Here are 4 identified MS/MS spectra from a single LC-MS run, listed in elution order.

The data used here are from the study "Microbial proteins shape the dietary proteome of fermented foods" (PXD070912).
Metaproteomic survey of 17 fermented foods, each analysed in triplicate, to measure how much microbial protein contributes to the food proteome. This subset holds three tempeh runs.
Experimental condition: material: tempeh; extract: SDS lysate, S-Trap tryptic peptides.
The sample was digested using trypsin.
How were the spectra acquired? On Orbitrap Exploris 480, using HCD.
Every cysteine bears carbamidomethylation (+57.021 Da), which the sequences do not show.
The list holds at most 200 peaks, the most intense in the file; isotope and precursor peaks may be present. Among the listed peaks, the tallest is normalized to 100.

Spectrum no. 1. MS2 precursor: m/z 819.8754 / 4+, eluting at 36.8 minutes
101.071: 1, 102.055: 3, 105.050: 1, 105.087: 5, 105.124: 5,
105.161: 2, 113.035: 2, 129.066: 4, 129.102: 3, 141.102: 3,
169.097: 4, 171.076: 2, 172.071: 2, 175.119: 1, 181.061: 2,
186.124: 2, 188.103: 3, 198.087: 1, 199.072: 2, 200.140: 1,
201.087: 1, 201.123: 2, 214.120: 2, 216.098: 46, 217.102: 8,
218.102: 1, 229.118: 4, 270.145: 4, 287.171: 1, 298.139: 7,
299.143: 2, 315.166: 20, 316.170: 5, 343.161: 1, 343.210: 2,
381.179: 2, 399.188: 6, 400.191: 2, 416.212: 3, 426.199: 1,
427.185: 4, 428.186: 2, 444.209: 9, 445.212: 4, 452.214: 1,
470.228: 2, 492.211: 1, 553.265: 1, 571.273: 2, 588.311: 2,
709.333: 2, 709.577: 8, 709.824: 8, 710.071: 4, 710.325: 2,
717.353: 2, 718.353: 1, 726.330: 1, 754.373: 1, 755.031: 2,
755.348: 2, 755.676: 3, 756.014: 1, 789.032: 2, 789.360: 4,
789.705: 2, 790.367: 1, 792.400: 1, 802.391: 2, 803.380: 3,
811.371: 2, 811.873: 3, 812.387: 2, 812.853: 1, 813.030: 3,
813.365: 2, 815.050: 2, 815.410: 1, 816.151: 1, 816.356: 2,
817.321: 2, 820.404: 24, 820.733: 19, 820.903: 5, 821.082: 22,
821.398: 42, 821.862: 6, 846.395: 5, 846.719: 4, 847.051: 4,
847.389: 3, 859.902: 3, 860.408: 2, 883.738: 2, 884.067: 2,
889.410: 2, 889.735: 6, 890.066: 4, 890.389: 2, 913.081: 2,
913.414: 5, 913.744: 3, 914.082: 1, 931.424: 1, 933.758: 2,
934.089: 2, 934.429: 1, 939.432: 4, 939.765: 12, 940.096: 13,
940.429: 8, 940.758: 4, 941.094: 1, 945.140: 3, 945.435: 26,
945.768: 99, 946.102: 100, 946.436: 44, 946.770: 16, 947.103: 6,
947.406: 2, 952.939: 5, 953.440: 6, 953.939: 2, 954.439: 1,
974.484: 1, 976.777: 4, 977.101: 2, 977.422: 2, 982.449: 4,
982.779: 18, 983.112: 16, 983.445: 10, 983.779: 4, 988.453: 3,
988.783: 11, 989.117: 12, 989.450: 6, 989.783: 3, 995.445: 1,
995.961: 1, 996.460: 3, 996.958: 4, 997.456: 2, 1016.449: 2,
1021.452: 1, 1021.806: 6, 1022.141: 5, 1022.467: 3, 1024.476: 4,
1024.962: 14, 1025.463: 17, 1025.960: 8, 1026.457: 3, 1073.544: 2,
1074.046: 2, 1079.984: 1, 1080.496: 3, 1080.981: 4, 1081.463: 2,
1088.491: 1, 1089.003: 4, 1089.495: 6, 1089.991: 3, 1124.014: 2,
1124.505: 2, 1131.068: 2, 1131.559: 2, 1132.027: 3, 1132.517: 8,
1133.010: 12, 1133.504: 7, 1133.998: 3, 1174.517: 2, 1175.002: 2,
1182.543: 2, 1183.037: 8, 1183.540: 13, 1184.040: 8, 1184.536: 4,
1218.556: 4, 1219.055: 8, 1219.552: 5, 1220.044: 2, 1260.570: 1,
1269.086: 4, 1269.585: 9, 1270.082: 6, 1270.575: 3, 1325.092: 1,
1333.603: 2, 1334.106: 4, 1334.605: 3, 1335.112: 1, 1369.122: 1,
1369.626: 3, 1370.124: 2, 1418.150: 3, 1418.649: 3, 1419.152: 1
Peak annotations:
175.119 y1
343.210 y3
588.311 y6
717.353 y7
846.395 y8
974.484 y9
802.391 y14^2
995.961 y18^2
1088.491 y20^2
1182.543 y22^2
216.098 b2
315.166 b3
444.209 b4
1079.984 y20-17^2
198.087 b2-18
199.072 b2-17
298.139 b3-17
426.199 b4-18
427.185 b4-17
996.460 b10-18
188.103 a2
287.171 a3
416.212 a4
343.161 internal NVE
399.188 internal PAET
470.228 internal PAETA
571.273 internal PAETAT
101.071 imm(Q)
102.055 imm(E)
217.102 b2+i
218.102 b2+2i
299.143 b3-17+i
316.170 b3+i
400.191 internal PAET+i
428.186 b4-17+i
445.212 b4+i
718.353 y7+i
997.456 b10-18+i
Interpretation: TNVEPAETATSQGSGENEENKEKEESSAPAR (highly likely)
Modified residues: none; Molecular formula: C130H210N40O59; Mass error: +1.9 ppm; Bonds covered: 13 of 30; Neutral mass: 3275.472 Da

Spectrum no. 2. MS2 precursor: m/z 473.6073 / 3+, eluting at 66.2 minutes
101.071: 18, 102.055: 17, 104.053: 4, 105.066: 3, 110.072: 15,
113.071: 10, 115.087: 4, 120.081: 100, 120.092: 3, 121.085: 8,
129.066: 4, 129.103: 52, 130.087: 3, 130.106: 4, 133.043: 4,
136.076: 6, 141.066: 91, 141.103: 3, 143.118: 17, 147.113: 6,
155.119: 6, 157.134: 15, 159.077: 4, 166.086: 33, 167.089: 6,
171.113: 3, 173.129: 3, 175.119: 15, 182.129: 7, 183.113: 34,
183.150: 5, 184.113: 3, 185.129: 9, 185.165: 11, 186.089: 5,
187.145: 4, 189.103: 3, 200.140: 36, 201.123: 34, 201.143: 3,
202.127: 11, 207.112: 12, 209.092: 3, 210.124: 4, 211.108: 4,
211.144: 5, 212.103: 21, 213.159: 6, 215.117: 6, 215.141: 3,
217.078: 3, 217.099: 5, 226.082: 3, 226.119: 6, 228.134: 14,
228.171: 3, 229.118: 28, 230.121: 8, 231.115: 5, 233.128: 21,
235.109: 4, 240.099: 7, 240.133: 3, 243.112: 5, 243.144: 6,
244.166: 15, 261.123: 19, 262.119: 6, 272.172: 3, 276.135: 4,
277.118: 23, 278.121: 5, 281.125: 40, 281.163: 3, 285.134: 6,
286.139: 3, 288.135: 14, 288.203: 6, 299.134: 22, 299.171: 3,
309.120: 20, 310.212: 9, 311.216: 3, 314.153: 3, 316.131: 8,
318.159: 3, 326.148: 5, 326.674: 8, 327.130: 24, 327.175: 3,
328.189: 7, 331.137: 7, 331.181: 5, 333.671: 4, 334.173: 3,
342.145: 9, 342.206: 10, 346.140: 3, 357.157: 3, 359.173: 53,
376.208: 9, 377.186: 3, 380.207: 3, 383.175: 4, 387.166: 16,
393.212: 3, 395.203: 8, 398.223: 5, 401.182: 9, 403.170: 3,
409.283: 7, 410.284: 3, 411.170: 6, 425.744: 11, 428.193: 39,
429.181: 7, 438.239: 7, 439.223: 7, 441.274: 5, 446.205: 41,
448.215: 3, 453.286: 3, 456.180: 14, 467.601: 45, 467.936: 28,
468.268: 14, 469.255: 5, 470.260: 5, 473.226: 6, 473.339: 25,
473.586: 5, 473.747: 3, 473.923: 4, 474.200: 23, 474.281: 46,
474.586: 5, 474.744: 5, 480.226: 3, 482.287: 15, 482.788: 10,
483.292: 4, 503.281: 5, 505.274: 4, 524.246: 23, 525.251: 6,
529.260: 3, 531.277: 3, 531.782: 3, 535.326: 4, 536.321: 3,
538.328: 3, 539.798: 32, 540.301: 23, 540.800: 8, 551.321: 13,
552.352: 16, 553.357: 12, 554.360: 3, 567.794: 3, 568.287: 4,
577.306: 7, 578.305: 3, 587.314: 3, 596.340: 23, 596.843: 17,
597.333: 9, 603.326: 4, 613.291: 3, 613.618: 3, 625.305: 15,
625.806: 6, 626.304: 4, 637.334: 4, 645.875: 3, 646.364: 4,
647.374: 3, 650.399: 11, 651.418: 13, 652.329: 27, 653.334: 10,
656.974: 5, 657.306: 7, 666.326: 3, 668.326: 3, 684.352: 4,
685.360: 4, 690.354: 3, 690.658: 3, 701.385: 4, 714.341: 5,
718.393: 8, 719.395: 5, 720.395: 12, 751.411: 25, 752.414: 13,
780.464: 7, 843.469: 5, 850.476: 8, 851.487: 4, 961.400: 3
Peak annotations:
175.119 y1
395.203 y3
524.246 y4
326.674 y5^2
751.411 y6
376.208 y6^2
850.476 y7
425.744 y7^2
482.287 y8^2
539.798 y9^2
596.340 y10^2
645.875 y11^2
228.134 b2
318.159 y5-17^2
210.124 b2-18
211.108 b2-17
438.239 b4-18
439.223 b4-17
551.321 b5-18
101.071 a1
200.140 a2
467.601 precursor-18^3
328.189 internal VID
441.274 internal VIDL
102.055 imm(E)
136.076 imm(Y)
201.143 a2+i
327.175 y5^2+i
467.936 precursor-18^3+i
468.268 precursor-18^3+2i
482.788 y8^2+i
483.292 y8^2+2i
525.251 y4+i
540.301 y9^2+i
540.800 y9^2+2i
596.843 y10^2+i
752.414 y6+i
Interpretation: QVIDLVVKEYGR (almost certain)
Modified residues: none; Molecular formula: C64H107N17O19; Mass error: +5.0 ppm; Bonds covered: 10 of 11; Neutral mass: 1417.800 Da

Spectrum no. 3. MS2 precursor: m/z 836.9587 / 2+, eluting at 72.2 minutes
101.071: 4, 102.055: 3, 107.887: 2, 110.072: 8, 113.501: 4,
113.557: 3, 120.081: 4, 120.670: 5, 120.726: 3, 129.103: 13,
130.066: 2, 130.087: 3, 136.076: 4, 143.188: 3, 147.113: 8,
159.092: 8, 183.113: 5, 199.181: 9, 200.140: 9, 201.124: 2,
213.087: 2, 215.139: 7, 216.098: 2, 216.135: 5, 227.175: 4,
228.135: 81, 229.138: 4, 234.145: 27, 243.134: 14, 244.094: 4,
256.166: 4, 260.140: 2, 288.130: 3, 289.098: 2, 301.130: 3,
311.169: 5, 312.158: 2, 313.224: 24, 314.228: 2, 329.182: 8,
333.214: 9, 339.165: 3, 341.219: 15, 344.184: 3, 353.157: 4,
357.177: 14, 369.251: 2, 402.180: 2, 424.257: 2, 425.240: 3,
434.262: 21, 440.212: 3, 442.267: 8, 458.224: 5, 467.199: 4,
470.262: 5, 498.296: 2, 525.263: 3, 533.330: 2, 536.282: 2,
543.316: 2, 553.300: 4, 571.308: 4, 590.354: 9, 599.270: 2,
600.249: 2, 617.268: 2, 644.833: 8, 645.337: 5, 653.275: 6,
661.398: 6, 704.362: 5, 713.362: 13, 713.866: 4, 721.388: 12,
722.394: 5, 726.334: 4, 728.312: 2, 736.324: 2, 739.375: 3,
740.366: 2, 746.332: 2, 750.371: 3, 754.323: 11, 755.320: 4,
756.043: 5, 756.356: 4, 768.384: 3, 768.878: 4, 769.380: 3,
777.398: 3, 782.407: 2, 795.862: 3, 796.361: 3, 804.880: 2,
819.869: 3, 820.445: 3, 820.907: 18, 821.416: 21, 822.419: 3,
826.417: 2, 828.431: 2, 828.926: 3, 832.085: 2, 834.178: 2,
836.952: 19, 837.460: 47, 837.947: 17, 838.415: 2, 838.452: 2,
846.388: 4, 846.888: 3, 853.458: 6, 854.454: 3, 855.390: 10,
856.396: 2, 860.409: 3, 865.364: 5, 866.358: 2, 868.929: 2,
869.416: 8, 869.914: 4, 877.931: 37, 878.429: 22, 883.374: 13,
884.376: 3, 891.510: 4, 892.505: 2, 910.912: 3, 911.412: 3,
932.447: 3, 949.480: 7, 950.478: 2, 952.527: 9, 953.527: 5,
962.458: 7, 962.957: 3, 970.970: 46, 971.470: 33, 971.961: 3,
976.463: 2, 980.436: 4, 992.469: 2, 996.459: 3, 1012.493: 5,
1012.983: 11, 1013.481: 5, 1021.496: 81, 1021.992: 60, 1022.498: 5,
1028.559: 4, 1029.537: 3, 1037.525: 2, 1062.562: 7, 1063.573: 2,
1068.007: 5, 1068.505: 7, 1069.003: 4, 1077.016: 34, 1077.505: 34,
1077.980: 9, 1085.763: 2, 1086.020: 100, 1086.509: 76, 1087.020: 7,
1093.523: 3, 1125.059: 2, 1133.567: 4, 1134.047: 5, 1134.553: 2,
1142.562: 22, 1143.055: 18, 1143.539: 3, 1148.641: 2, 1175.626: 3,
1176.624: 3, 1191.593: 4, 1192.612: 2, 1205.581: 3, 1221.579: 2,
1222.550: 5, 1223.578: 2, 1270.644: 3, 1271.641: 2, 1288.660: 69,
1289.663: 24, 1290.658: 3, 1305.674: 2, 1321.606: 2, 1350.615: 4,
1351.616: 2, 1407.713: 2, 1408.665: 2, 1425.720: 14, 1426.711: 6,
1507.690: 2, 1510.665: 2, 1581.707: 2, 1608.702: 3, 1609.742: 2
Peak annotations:
147.113 y1
234.145 y2
525.263 y4
721.388 y6
1028.559 y9
1175.626 y10
256.166 b3
369.251 b4
498.296 b5
853.458 b8
952.527 b9
1148.641 b11
129.103 y1-18
130.087 y1-17
216.135 y2-18
704.362 y6-17
836.952 precursor^2
101.071 imm(Q)
102.055 imm(E)
110.072 imm(H)
120.081 imm(F)
136.076 imm(Y)
722.394 y6+i
854.454 b8+i
953.527 b9+i
1176.624 y10+i
Interpretation: AALLEFHAVPVYQSK (highly likely)
Modified residues: none; Molecular formula: C79H121N19O21; Mass error: +2.6 ppm; Bonds covered: 9 of 14; Neutral mass: 1671.903 Da

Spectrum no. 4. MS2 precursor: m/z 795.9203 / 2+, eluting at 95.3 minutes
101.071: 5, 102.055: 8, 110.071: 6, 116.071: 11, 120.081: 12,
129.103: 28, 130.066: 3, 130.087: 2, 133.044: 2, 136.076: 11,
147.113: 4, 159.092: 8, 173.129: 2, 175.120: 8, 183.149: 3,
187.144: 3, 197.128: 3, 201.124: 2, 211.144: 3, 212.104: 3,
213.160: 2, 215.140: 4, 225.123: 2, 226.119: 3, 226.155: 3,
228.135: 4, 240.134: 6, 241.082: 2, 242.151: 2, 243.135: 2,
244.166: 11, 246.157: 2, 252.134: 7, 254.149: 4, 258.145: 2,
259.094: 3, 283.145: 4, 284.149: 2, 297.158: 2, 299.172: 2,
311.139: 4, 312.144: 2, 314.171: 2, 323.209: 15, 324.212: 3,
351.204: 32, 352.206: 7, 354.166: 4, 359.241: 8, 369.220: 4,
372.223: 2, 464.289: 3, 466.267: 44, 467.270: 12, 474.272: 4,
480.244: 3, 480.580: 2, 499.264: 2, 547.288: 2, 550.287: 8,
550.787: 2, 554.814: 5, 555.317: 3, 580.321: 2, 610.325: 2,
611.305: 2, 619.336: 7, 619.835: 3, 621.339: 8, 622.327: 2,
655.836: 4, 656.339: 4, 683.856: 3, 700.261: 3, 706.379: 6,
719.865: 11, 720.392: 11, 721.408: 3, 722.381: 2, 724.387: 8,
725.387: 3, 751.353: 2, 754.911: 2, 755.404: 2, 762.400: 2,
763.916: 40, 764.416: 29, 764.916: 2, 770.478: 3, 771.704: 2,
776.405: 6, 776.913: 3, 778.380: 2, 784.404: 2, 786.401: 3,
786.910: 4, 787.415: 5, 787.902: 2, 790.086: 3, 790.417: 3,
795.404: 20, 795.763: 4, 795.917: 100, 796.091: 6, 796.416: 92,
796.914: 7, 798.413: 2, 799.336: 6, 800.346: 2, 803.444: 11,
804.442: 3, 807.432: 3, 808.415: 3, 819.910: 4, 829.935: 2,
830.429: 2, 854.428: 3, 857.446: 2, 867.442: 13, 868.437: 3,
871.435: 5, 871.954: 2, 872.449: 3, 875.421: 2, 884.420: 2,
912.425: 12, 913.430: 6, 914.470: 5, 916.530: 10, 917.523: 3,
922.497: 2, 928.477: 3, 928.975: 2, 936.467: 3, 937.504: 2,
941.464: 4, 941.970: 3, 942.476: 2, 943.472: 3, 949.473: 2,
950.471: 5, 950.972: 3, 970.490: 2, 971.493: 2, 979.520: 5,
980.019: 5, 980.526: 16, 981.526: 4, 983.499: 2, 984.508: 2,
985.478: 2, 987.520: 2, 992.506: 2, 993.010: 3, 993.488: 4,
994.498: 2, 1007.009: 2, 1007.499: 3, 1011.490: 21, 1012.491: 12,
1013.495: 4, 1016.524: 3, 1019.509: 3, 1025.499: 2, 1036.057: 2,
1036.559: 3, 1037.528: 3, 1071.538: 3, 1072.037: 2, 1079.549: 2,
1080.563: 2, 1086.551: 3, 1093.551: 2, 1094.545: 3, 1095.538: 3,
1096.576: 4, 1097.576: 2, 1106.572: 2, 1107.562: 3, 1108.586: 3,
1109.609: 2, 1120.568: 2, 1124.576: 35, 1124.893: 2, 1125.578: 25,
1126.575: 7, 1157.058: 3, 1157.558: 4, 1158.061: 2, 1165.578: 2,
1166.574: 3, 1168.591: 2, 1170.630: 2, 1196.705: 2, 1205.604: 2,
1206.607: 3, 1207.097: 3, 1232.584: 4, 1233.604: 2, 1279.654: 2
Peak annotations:
175.120 y1
246.157 y2
359.241 y3
474.272 y4
621.339 y5
867.442 y7
980.526 y8
554.814 y9^2
619.336 y10^2
683.856 y11^2
225.123 b2
354.166 b3
611.305 b5
724.387 b6
970.490 b8
1232.584 b10
803.444 y7-64
916.530 y8-64
610.325 y10-18^2
706.379 b6-18
807.432 b7-64
1168.591 b10-64
197.128 a2
763.916 precursor-64^2
786.910 precursor-18^2
795.917 precursor^2
101.071 imm(Q)
102.055 imm(E)
120.081 imm(F)
555.317 y9^2+i
619.835 y10^2+i
725.387 b6+i
764.416 precursor-64^2+i
764.916 precursor-64^2+2i
787.415 precursor-18^2+i
796.416 precursor^2+i
796.914 precursor^2+2i
804.442 y7-64+i
971.493 b8+i
981.526 y8+i
Interpretation: [Gln->pyro-Glu]-QLEEKLM[Oxidation]VFDLAR (highly likely)
Modified residues: cyclisation to pyroglutamate on the N-terminus and oxidation on M7; Molecular formula: C71H115N17O22S; Mass error: +8.6 ppm; Bonds covered: 10 of 12; Neutral mass: 1589.826 Da